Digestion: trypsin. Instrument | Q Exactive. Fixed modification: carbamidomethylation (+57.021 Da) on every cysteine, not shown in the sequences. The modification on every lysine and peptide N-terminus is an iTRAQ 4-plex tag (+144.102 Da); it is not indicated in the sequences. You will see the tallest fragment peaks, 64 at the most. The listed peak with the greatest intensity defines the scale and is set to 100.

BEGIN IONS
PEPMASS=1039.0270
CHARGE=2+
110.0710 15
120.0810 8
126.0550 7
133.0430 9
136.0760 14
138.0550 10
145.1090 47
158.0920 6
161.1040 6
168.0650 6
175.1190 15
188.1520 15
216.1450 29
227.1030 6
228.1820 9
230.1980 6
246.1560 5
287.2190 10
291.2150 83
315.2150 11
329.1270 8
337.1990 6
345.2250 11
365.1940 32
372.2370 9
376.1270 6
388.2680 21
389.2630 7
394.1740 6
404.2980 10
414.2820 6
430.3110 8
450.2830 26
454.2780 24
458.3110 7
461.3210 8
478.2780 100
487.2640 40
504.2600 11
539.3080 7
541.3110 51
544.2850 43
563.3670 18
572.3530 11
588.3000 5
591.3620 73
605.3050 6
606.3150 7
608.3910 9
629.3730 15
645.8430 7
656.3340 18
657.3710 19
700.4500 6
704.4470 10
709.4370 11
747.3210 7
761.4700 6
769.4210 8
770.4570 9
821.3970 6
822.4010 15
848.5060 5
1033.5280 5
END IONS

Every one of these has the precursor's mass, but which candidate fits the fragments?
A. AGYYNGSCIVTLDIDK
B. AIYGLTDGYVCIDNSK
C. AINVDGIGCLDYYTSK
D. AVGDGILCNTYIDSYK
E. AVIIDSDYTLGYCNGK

D. Series b and y, matched ions: 2 for A, 2 for B, 4 for C, 13 for D and 3 for E.

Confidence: 99%
Marked peaks: 133.0430 is C(cam) immonium; 136.0760 is Y immonium; 145.1090 is tag ion; 188.1520 is a1; 216.1450 is b1; 287.2190 is a2; 291.2150 is y1; 315.2150 is b2; 372.2370 is b3; 376.1270 is internal CNT; 454.2780 is y2; 487.2640 is b4; 541.3110 is y3; 544.2850 is b5; 629.3730 is a6; 656.3340 is y4; 657.3710 is b6; 769.4210 is y5; 770.4570 is b7; 1033.5280 is y7